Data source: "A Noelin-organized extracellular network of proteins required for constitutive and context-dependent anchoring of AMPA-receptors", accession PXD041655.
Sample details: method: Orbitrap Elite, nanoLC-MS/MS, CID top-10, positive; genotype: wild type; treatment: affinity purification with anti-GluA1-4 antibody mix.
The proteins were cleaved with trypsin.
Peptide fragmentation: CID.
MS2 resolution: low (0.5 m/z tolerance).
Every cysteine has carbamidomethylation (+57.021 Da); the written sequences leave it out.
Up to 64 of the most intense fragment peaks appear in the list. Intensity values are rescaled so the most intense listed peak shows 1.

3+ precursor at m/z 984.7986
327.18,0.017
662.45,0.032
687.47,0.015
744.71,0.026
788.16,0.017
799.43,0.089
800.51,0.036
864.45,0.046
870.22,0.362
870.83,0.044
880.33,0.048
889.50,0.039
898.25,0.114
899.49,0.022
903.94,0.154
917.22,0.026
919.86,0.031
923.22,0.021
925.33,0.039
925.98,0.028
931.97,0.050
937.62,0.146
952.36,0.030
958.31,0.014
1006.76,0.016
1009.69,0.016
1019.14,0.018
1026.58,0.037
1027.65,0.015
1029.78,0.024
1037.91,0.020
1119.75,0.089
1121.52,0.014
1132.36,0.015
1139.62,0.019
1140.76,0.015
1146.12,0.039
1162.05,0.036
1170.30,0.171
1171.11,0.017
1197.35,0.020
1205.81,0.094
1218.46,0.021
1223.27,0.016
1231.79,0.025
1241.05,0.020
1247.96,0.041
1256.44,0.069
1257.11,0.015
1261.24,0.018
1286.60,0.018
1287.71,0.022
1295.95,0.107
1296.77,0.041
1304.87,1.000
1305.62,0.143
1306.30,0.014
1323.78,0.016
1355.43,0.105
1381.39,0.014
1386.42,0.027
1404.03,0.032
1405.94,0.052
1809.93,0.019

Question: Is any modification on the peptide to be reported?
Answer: No, none to report.

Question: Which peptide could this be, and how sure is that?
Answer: AATTPTATYNSDRDNSFLQVHNCIQK
Certainty: 99%

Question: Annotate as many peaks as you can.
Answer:
  662.45 y5
  744.71 y12++
  799.43 y6
  800.51 y6 13C
  870.22 y22+++
  903.94 y23+++
  937.62 y15++ or y24+++
  1026.58 y8
  1027.65 y8 13C
  1037.91 y17++
  1119.75 y18++
  1146.12 b21++
  1170.30 y19++
  1205.81 y20++
  1256.44 y21++
  1295.95 y22-H2O++ or y22-NH3++
  1304.87 y22++
  1355.43 y23++
  1404.03 b25++
  1405.94 y24++